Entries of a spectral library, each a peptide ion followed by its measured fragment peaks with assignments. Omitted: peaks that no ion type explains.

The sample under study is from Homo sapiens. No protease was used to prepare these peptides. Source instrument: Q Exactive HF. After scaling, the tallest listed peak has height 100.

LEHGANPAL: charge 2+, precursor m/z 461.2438
102.055 2 imm(E)
110.071 4 imm(H)
132.102 11 y1
169.098 3 int. PA
219.113 8 b4(2+)
243.134 4 b2
300.192 5 y3
311.651 3 b6(2+)
380.169 3 int. HGAN
380.194 2 b3
395.696 2 b8(2+)
508.252 4 b5
594.301 3 a6
605.269 3 b6-17
622.296 100 b6
691.353 7 a7
702.321 13 b7-17
719.349 45 b7
762.394 6 a8
790.389 11 b8
Conf.: 98%

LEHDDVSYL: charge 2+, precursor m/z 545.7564
102.055 7 imm(E)
110.072 15 imm(H)
132.102 39 y1
136.076 100 imm(Y)
215.140 5 a2
223.108 10 int. SY-28
243.135 4 b2
251.103 5 int. SY
253.094 4 int. HD
295.166 25 y2
368.121 4 int. HDD
380.194 8 b3
495.222 6 b4
592.238 6 b5-18
610.249 23 b5
691.304 5 b6-18
709.319 33 b6
778.340 91 b7-18
796.351 80 b7
931.419 9 a8
941.403 36 b8-18
959.414 32 b8
Conf.: 99%

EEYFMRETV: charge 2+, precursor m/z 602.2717
102.055 3 a1
118.087 5 y1
120.081 18 imm(F)
136.076 40 imm(Y)
201.124 2 y2-18
219.135 5 y2
231.098 22 a2
241.083 12 b2-18
259.093 24 b2
283.145 7 int. YF-28
311.140 2 int. YF
387.200 1 int. RET
404.147 13 b3-18
417.193 2 int. MRE
422.157 4 b3
435.219 1 int. FMR
486.269 3 y4-18
487.252 2 y4-17
504.280 21 y4
518.241 3 int. MRET
551.216 7 b4-18
564.262 1 int. FMRE
617.310 5 y5-18
635.320 66 y5
764.379 4 y6-18
782.389 88 y6
828.373 4 a6
838.358 9 b6-18
856.368 3 b6
945.452 100 y7
957.416 2 a7
967.401 13 b7-18
985.411 4 b7
1056.482 2 y8-18
1068.448 13 b8-18
1074.496 7 y8
1086.459 4 b8
Conf.: 99%

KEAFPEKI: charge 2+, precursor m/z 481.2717
120.081 2 imm(F)
132.102 2 y1
240.135 5 b2-18
241.119 1 b2-17
258.146 2 b2
260.198 6 y2
329.183 1 b3
337.188 2 int. PEK-18
355.199 7 int. PEK
459.226 2 b4-17
472.268 2 parent-18(2+)
476.252 8 b4
486.294 11 y4
502.268 1 int. FPEK
573.306 2 b5
633.363 4 y5
674.354 3 a6
685.322 3 b6-17
702.349 23 b6
704.401 10 y6
815.433 2 y7-18
830.444 7 b7
833.444 15 y7
961.538 100 parent
Conf.: 99%

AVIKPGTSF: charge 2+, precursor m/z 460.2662
120.081 13 imm(F)
143.118 70 a2
155.082 2 int. PG
166.087 19 y1
171.113 22 b2
185.165 2 int. VI-28
189.087 1 int. TS
213.160 1 int. VI
226.156 3 int. KP
242.187 5 int. IK
253.119 9 y2
256.130 6 int. PGT
284.198 2 b3
343.162 7 int. PGTS
384.225 4 int. KPGT
490.231 9 y5-18
508.242 100 y5
566.367 1 b6
618.327 3 y6-18
636.337 39 y6
649.405 4 b7-18
667.416 5 b7
731.411 5 y7-18
736.438 3 b8-18
749.422 86 y7
754.448 6 b8
848.491 3 y8
Conf.: 99%